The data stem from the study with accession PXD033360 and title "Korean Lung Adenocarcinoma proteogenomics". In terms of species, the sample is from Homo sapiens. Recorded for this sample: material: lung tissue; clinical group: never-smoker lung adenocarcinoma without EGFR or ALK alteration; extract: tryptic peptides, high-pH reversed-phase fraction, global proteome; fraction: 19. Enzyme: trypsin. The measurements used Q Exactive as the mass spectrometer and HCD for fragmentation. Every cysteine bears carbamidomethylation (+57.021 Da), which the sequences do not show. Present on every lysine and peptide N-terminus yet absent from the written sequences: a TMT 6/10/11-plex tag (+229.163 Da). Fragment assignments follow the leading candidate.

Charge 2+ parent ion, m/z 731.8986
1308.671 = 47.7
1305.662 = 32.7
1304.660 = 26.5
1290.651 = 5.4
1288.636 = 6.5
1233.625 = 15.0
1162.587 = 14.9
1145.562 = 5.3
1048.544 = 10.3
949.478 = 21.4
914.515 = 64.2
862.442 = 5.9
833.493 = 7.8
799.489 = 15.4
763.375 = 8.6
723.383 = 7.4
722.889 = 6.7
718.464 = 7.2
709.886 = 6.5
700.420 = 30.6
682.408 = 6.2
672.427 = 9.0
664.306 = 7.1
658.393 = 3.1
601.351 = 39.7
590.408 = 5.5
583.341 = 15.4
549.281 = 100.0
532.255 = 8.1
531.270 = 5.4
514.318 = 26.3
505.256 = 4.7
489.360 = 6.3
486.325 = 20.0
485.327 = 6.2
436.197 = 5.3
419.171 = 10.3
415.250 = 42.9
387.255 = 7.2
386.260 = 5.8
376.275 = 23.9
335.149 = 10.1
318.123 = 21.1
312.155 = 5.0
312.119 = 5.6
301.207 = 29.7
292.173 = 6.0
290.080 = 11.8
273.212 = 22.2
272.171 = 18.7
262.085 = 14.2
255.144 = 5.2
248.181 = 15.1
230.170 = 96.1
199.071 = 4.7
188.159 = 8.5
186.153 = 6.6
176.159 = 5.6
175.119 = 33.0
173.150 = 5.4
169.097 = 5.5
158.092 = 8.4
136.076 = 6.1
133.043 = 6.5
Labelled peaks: 175.119 y1 +R, 335.149 y2 +C, 436.197 y3 +T, 549.281 y4 +L, 664.306 y5 +D, 763.375 y6 +V, 862.442 y7 +V, 949.478 y8 +S, 1048.544 y9 +V, 1162.587 y10 +N, 301.207 b1 +A, 415.250 b2 +N, 514.318 b3 +V, 601.351 b4 +S, 700.420 b5 +V, 799.489 b6 +V, 914.515 b7 +D, 158.092 y1-NH3, 318.123 y2-NH3, 419.171 y3-NH3, 531.270 y4-H2O, 532.255 y4-NH3, 1145.562 y10-NH3, 583.341 b4-H2O, 682.408 b5-H2O, 273.212 a1, 387.255 a2, 486.325 a3, 672.427 a5, 722.889 p-H2O²⁺, 723.383 p-NH3²⁺, 262.085 internal TC, 133.043 immonium C(cam), 230.170 whole tag
Best match: ANVSVVDLTCR [99%]
Mods: only the fixed ones; Formula: C58[13C]4H108N17[15N]O20S; Calculated mass: 1461.7813 Da; Explained intensity: 70%; Cleavages seen: 10 of 10; Source protein: Glyceraldehyde-3-phosphate dehydrogenase (GAPDH, P04406); Residues: 238-248; Organism: Homo sapiens; Neutral mass: 1461.783 Da; Specificity: one end was not made by the enzyme; Residues the ladder does not order: none